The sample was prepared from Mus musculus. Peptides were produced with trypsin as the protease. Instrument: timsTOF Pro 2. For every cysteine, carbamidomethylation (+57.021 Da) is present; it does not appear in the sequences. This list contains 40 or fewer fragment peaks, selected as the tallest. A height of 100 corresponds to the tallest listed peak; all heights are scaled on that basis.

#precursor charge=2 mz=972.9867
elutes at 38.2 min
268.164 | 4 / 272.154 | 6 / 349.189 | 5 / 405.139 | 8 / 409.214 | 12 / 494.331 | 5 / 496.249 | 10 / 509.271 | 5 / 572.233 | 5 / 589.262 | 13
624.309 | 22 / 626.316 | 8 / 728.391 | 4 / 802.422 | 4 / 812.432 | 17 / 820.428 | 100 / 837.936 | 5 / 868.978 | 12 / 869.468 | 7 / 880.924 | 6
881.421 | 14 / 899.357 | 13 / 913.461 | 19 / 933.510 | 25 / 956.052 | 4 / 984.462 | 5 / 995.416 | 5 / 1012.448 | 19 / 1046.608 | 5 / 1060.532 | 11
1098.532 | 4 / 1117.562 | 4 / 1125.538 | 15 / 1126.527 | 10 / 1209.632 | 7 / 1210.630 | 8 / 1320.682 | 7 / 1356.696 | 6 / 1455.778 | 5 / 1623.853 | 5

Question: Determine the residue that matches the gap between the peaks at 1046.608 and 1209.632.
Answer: The separation is 163.024, consistent with methionine (M) with dioxidation at residue mass 163.030.

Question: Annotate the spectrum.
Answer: {"y3": 409.21, "y4": 496.25, "y6": 624.31, "y8": 820.43, "y9": 933.51, "y10": 1046.61, "y11": 1209.63, "y12": 1356.70, "y15(2+)": 880.92, "b5": 589.26, "b7": 899.36, "b8": 1012.45, "b9": 1125.54, "y8-18": 802.42, "b3-64": 268.16, "b5-17": 572.23, "b8-17": 995.42, "y11 isotope": 1210.63}

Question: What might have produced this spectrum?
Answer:
  LAM(ox)QEFM(diox)ILPVGASSFR (90%)

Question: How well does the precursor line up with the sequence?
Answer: The calculated m/z equals 972.9815; accordingly, the error equals +5.3 ppm.